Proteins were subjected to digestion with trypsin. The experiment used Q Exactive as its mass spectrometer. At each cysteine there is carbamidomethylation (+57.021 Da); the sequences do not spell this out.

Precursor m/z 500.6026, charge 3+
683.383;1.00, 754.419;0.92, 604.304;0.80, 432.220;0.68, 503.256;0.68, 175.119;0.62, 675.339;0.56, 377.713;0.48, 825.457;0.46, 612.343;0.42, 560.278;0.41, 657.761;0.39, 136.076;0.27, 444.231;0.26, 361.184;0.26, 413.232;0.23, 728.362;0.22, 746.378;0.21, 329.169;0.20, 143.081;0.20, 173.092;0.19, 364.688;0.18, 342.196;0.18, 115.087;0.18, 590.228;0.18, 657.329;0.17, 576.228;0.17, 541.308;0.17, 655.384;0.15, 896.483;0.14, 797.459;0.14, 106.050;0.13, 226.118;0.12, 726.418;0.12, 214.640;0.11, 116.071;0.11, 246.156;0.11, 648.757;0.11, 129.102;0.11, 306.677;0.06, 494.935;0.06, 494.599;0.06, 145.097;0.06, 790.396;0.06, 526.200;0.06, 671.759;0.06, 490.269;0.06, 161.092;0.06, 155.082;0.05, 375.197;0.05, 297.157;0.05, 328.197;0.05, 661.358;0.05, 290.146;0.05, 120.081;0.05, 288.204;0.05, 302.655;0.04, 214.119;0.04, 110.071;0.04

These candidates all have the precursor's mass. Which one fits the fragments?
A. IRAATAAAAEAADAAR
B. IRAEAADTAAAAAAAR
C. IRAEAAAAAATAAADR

C, i.e. IRAEAAAAAATAAADR.

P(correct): 99%
Matched peaks: 175.119 -> y1 | 290.146 -> y2 | 361.184 -> y3 | 432.220 -> y4 | 503.256 -> y5 | 604.304 -> y6 | 302.655 -> y6^2 | 675.339 -> y7 | 746.378 -> y8 | 541.308 -> b5 | 612.343 -> b6 | 306.677 -> b6^2 | 683.383 -> b7 | 342.196 -> b7^2 | 754.419 -> b8 | 377.713 -> b8^2 | 825.457 -> b9 | 413.232 -> b9^2 | 657.329 -> y7-18 | 329.169 -> y7-18^2 | 728.362 -> y8-18 | 364.688 -> y8-18^2 | 490.269 -> b11-18^2 | 655.384 -> a7 | 797.459 -> a9 | 494.599 -> p-18^3 | 115.087 -> int(AA-28) | 143.081 -> int(AA) | 145.097 -> int(AT-28) | 155.082 -> int(AT-18) | 173.092 -> int(AT) | 214.119 -> int(AAA) | 494.935 -> p-18^3+i